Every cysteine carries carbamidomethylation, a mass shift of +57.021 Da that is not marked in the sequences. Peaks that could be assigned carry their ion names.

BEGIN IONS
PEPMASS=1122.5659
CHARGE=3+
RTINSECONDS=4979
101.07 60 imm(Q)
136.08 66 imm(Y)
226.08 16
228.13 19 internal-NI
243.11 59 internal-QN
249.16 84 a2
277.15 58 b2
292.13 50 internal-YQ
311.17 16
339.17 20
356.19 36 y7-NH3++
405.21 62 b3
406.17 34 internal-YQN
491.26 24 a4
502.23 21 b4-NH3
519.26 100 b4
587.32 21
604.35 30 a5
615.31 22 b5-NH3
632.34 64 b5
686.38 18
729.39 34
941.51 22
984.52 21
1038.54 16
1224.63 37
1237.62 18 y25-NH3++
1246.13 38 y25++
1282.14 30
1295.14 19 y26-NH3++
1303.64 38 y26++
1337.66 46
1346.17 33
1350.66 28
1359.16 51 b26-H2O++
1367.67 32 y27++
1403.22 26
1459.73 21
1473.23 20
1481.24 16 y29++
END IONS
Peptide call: IYQNIQDGSLDLN[+0.9840]AAESGVQHKPSAPQGGRLT (outside chance); or IYQNIQDGSLDLNAAESGVQHKPSAPQ[+0.9840]GGRLT (outside chance); or IYQNIQDGSLDLNAAESGVQ[+0.9840]HKPSAPQGGRLT (outside chance)
Neutral mass: 3364.676 Da

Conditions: The sample was prepared from Homo sapiens. Sample details: material: saliva; clinical group: healthy; fraction: 4. How were the ions fragmented? By HCD.